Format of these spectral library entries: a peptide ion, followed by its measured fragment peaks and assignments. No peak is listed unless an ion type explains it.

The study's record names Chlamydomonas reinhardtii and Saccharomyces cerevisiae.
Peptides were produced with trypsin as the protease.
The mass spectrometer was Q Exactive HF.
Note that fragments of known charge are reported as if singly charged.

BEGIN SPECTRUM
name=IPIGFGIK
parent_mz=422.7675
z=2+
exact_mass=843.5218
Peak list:
> 70.066 0.43 <imm. P>,
> 84.081 0.09 <imm. K-NH3>,
> 86.097 1.00 <imm. L/I>,
> 120.081 0.29 <imm. F>,
> 129.103 0.24 <y1-H2O>,
> 130.086 0.08 <y1-NH3>,
> 147.113 0.13 <y1>,
> 183.149 0.31 <a2>,
> 211.145 0.10 <b2>,
> 317.219 0.05 <y3>,
> 521.310 0.28 <y5>,
> 634.394 0.16 <y6>,
> 731.446 0.74 <y7>
END SPECTRUM
Posterior probability: 99%

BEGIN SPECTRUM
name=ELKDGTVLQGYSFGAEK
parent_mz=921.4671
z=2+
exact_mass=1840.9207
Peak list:
> 129.102 1.00 <y1-H2O>,
> 130.087 0.10 <y1-NH3>,
> 147.113 0.19 <y1>,
> 215.139 0.21 <a2>,
> 258.144 0.16 <y2-H2O>,
> 276.157 0.09 <y2>,
> 404.214 0.36 <y4>,
> 468.246 0.32 <b4-H2O>,
> 486.258 0.18 <b4>,
> 551.284 0.28 <y5>,
> 638.316 0.47 <y6>,
> 725.383 0.11 <b7-H2O>,
> 743.403 0.11 <b7>,
> 858.398 0.78 <y8>,
> 969.431 0.28 <y9-NH3>,
> 986.458 0.41 <y9>,
> 1099.544 0.83 <y10>,
> 1198.615 0.33 <y11>,
> 1356.678 0.35 <y13>,
> 1453.715 0.09 <y14-H2O>,
> 1471.710 0.49 <y14>,
> 1581.803 0.12 <y15-H2O>,
> 1599.804 0.42 <y15>
END SPECTRUM
Posterior probability: 99%